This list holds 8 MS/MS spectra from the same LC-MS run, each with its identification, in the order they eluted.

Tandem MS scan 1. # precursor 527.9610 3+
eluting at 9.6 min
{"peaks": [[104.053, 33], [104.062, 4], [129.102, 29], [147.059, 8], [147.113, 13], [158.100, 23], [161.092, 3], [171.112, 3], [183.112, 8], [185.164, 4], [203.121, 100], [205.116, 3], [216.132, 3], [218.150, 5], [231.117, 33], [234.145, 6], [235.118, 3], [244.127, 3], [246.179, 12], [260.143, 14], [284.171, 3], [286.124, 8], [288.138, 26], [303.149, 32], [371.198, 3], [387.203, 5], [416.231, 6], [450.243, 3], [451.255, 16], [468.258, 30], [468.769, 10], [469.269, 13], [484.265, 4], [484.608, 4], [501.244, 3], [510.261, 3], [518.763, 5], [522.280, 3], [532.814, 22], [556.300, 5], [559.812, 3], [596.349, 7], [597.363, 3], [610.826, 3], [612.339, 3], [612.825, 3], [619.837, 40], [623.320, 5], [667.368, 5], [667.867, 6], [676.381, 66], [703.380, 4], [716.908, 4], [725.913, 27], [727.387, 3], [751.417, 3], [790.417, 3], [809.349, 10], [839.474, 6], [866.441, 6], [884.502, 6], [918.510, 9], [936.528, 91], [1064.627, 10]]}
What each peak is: 203.121 = a2; 936.528 = y9; 676.381 = y12 2+; 619.837 = y11 2+; 231.117 = b2; 104.053 = Imm-M; 303.149 = int(C[+71.0371]K); 468.258 = y4; 129.102 = y1-H2O; 725.913 = y13 2+; 288.138 = int(IC[+71.0371]); 532.814 = y10 2+; 451.255 = y12 3+; 260.143 = int(IC[+71.0371]-CO); 147.113 = y1; 468.769 = y9 2+; 1064.627 = y10; 918.510 = y9-H2O; 596.349 = y5; 234.145 = y2; 667.867 = y12-NH3 2+; 839.474 = y8; 416.231 = int(IC[+71.0371]K); 667.368 = y12-H2O 2+; 716.908 = y13-H2O 2+; 450.243 = y4-H2O; 235.118 = int(PH); 216.132 = y2-H2O; 244.127 = int(GSV); 522.280 = parent-NH3 3+
Proposed peptides:
1. MVIC[+71.0371]KPGSVKPHSK [strong]
Neutral mass: 1580.861 Da

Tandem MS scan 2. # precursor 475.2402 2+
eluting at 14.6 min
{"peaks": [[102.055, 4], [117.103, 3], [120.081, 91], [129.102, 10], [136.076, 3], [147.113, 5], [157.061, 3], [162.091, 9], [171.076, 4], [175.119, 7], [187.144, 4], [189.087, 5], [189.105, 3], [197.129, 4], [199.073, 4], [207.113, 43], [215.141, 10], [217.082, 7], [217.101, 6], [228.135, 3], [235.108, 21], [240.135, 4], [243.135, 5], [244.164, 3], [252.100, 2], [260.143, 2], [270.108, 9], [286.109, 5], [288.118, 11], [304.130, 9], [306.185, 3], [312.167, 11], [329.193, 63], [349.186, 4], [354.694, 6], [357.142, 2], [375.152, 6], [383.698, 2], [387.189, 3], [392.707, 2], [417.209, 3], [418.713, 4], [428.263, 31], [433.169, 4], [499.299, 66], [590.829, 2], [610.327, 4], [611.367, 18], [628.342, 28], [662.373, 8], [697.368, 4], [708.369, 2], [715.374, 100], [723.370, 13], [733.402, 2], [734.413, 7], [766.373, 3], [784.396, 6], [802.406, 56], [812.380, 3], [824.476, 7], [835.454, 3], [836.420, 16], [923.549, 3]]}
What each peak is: 715.374 = y7; 120.081 = Imm-F; 499.299 = y5; 329.193 = y3; 802.406 = y8; 207.113 = a2; 428.263 = y4; 628.342 = y6; 235.108 = b2; 312.167 = y3-NH3; 288.118 = int(SEA); 304.130 = b3-H2O; 270.108 = int(SEA-H2O); 217.082 = int(SE); 175.119 = y1; 375.152 = int(SSEA); 784.396 = y8-H2O; 189.087 = int(SE-CO); 102.055 = Imm-E; 610.327 = y6-H2O; 197.129 = int(VP); 349.186 = y7-H2O 2+; 199.073 = int(SE-H2O); 697.368 = y7-H2O; 433.169 = b4-H2O; 387.189 = int(SEAV)
Proposed peptides:
1. FSSEAVPGR [very strong]
Calculated monoisotopic mass: 948.4665 Da
Share of listed intensity explained: 75%
Cleavages seen: 7 of 8
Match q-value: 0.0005
Neutral mass: 948.466 Da

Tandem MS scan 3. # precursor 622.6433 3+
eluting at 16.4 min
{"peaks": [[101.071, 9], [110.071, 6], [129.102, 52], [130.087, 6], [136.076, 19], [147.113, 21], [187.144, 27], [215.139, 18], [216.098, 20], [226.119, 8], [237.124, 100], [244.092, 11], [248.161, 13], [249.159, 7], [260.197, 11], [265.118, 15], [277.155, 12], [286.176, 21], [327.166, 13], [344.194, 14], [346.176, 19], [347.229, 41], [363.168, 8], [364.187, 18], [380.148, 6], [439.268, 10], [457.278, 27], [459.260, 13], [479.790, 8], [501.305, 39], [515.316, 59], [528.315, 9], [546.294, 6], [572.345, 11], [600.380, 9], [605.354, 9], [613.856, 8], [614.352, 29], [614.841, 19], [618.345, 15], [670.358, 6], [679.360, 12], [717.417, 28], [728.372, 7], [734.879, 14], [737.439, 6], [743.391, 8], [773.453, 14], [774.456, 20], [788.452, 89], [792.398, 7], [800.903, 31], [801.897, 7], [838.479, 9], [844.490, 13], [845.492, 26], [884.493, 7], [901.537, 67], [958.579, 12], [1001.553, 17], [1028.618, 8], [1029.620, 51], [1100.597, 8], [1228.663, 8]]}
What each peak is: 237.124 = a2; 129.102 = y1-H2O; 501.305 = y4; 800.903 = y14 2+; 147.113 = y1; 346.176 = int(VYT-H2O); 614.841 = y11 2+; 136.076 = Imm-Y; 364.187 = int(VYT); 1001.553 = y8; 265.118 = b2; 734.879 = y13-NH3 2+; 679.360 = y12 2+; 600.380 = y5; 838.479 = y7; 101.071 = Imm-Q; 1100.597 = y9; 1228.663 = y11; 743.391 = y13 2+; 792.398 = y14-NH3 2+; 380.148 = b3; 110.071 = Imm-H; 737.439 = y6; 670.358 = y12-H2O 2+; 130.087 = y1-NH3
Proposed peptides:
1. TYDQEGAVYTHVPKEK picked at isotope +1 [very strong]
Calculated monoisotopic mass: 1863.9003 Da
Share of listed intensity explained: 37%
Cleavages seen: 11 of 15
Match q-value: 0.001
Neutral mass: 1864.908 Da (M+1 peak)

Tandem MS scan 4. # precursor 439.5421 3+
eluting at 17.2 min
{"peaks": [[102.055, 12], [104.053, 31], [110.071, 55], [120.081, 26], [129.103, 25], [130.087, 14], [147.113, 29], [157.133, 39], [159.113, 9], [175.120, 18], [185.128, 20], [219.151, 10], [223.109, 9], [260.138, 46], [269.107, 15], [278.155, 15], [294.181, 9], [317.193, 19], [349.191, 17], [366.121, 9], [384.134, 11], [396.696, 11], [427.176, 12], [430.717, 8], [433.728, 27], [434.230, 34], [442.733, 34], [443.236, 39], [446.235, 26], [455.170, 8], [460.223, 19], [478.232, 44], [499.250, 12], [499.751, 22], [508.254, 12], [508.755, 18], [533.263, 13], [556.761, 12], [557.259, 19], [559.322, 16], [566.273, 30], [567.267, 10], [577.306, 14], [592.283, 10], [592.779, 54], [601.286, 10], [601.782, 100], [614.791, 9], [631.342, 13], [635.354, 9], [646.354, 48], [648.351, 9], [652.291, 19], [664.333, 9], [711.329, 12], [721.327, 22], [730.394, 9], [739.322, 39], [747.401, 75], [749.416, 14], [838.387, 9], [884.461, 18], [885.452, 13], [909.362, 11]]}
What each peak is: 478.232 = y4; 739.322 = b7; 104.053 = Imm-M; 147.113 = y1; 129.103 = y1-H2O; 652.291 = b6; 460.223 = y4-H2O; 349.191 = y3; 278.155 = y2; 577.306 = y5; 130.087 = y1-NH3; 533.263 = y10 2+; 102.055 = Imm-E; 711.329 = a7; 664.333 = y6; 614.791 = y11 2+; 223.109 = a2; 838.387 = b8
Proposed peptides:
1. SYRGMGSVEAMK picked at isotope +1 [strong]
Calculated monoisotopic mass: 1314.6060 Da
Share of listed intensity explained: 24%
Cleavages seen: 8 of 11
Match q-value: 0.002
Neutral mass: 1315.604 Da (M+1 peak)

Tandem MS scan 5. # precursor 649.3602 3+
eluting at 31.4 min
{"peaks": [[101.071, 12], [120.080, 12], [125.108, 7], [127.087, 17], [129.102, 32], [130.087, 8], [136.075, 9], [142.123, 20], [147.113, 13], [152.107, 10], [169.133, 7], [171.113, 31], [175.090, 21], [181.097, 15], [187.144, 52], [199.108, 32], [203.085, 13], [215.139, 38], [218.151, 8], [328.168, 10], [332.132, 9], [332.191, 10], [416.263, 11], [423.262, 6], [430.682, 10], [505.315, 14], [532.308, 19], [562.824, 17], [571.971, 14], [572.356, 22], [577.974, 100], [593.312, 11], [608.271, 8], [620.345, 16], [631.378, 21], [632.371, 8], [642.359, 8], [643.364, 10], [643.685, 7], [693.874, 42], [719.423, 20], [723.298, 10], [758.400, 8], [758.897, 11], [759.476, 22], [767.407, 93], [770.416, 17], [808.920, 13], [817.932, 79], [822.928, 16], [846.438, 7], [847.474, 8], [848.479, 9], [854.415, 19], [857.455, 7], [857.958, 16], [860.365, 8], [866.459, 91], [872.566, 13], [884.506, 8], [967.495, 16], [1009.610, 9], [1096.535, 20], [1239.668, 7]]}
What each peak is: 572.356 = y6; 719.423 = y7; 770.416 = b7; 101.071 = Imm-Q; 120.080 = b2-NH3 2+; 416.263 = y4; 643.364 = y12-H2O 2+; 848.479 = y8 isotope; 847.474 = y8; 642.359 = b6
Proposed peptides:
1. VRTVGEQLSQQFGVGLAR picked at isotope +1 [strong]
Calculated monoisotopic mass: 1944.0541 Da
Share of listed intensity explained: 10%
Cleavages seen: 6 of 17
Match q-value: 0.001
Neutral mass: 1945.059 Da (M+1 peak)

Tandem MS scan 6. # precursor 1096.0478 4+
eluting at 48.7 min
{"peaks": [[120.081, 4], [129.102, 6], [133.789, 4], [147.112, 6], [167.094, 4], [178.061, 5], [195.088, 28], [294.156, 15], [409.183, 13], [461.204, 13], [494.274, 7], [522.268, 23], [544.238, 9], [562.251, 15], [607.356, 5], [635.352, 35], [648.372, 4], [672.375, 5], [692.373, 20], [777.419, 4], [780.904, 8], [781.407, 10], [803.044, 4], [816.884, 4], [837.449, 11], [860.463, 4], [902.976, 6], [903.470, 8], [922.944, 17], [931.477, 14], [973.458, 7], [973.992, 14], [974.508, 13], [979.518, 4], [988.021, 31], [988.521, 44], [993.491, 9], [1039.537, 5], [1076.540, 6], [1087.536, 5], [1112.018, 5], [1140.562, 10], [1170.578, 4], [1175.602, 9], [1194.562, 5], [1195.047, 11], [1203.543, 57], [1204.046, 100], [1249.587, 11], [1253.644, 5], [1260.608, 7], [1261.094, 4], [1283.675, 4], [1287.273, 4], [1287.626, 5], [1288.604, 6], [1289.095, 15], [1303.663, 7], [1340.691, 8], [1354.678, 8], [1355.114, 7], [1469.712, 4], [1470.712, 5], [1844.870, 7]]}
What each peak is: 988.521 = b19 2+ isotope; 635.352 = b6; 988.021 = b19 2+; 195.088 = b2; 522.268 = b5; 692.373 = b7; 922.944 = y15 2+; 294.156 = b3; 1289.095 = y22 2+ isotope; 562.251 = int(PSFET); 931.477 = b18 2+; 409.183 = b4; 461.204 = int(PSFE); 1195.047 = y20-NH3 2+; 837.449 = b16 2+; 781.407 = b15 2+ isotope; 1140.562 = y9; 993.491 = y8; 1175.602 = b12; 780.904 = b15 2+; 1303.663 = b13; 1844.870 = y15; 494.274 = a5; 973.458 = y16 2+; 902.976 = b17 2+; 1288.604 = y22 2+; 1076.540 = b11; 147.112 = y1; 129.102 = y1-H2O; 1194.562 = y20-H2O 2+; 1287.626 = b35 3+; 607.356 = a6; 1470.712 = y12 isotope; 1253.644 = y10; 120.081 = Imm-F; 1469.712 = y12; 860.463 = b9; 777.419 = y6; 648.372 = y5; 167.094 = a2
Proposed peptides:
1. GHVDLLGPASEVQKELMGIPSFETPDYSELFSEEKEMIK picked at isotope +1 [strong]
Calculated monoisotopic mass: 4379.1229 Da
Share of listed intensity explained: 60%
Cleavages seen: 25 of 38
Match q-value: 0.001
Neutral mass: 4380.162 Da (M+1 peak)

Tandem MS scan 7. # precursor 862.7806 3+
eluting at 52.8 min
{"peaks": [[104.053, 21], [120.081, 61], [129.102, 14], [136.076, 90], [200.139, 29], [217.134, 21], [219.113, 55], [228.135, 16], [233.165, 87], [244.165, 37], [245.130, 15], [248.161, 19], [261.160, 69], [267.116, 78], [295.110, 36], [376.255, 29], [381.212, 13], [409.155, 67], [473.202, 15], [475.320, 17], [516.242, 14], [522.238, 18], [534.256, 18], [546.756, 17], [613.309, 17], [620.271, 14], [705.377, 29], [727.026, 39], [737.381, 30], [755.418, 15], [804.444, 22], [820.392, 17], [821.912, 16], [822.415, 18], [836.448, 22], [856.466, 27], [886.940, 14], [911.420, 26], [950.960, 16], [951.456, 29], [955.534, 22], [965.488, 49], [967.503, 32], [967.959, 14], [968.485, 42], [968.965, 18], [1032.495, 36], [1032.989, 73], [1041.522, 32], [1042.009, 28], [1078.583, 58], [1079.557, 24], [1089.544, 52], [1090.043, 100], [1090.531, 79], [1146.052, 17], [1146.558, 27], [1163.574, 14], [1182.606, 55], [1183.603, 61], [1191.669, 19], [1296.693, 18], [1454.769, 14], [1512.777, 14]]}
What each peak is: 1090.043 = y19 2+ isotope; 136.076 = Imm-Y; 233.165 = a2; 1032.989 = y18-NH3 2+ isotope; 261.160 = b2; 120.081 = Imm-F; 1089.544 = y19 2+; 244.165 = y2; 1032.495 = y18-NH3 2+; 856.466 = y7; 955.534 = y8; 104.053 = Imm-M; 755.418 = y6; 473.202 = int(PPYD); 129.102 = y1-H2O; 620.271 = int(PPYDF)
Proposed peptides:
1. FIFPPYDFSIANSMVTNFHLPK picked at isotope +1 [strong]
Calculated monoisotopic mass: 2584.2825 Da
Share of listed intensity explained: 35%
Cleavages seen: 6 of 21
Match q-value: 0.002
Neutral mass: 2585.320 Da (M+1 peak)

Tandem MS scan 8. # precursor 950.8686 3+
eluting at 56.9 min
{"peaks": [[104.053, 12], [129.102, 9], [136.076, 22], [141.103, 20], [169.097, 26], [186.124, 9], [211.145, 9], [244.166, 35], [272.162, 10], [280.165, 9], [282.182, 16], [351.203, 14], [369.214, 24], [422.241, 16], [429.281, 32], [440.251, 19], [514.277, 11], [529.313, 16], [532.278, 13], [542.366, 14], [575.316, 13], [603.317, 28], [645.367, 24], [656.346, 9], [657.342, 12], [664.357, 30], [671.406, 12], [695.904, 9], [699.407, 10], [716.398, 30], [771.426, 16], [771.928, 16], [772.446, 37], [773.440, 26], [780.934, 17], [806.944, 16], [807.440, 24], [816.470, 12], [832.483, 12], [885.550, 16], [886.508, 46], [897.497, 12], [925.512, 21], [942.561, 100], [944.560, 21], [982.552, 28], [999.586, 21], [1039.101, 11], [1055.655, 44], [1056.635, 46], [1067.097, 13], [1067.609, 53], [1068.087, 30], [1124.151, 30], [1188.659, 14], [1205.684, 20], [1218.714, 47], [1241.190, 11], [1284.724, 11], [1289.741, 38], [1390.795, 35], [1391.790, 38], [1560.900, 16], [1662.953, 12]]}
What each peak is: 942.561 = y9; 1218.714 = y11; 886.508 = b9; 1055.655 = y10; 1289.741 = y12; 1391.790 = y13 isotope; 772.446 = y7; 244.166 = y2; 1390.795 = y13; 429.281 = y4; 716.398 = b7; 603.317 = b6; 169.097 = b2; 645.367 = y12 2+; 369.214 = b4; 136.076 = Imm-Y; 999.586 = b10; 925.512 = y18 2+; 141.103 = a2; 440.251 = b5; 422.241 = b5-H2O; 282.182 = b3; 885.550 = y8; 1560.900 = y15; 542.366 = y5; 351.203 = b4-H2O; 575.316 = a6; 1067.097 = y21 2+; 532.278 = int(PLSAY); 671.406 = y6; 104.053 = Imm-M; 272.162 = int(LSA); 129.102 = y1-H2O; 211.145 = int(PL); 695.904 = y13 2+; 186.124 = int(GK)
Proposed peptides:
1. APLSAYLGILGMTGLTAYLGLTEIGKPK picked at isotope +2 [very strong]
Calculated monoisotopic mass: 2847.5820 Da
Share of listed intensity explained: 62%
Cleavages seen: 20 of 27
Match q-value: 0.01
Neutral mass: 2849.584 Da (M+2 peak)

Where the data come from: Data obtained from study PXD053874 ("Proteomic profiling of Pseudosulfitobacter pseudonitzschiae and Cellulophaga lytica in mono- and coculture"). The study covers Cellulophaga lytica and Pseudosulfitobacter pseudonitzschiae. Cells harvested from RMAR agar plates, lysed in SDS/DTT buffer by sonication, digested using protein aggregation capture on microparticles; nano-LC (nLC1000) Orbitrap Exploris 480 data-dependent MS/MS, label-free quantification with MaxQuant. Sample details: material: cells from agar colonies; medium: RMAR agar (1.2% agar). For digestion, trypsin was used. The peptide ions were fragmented by HCD; the mass spectrometer was Orbitrap Exploris 480.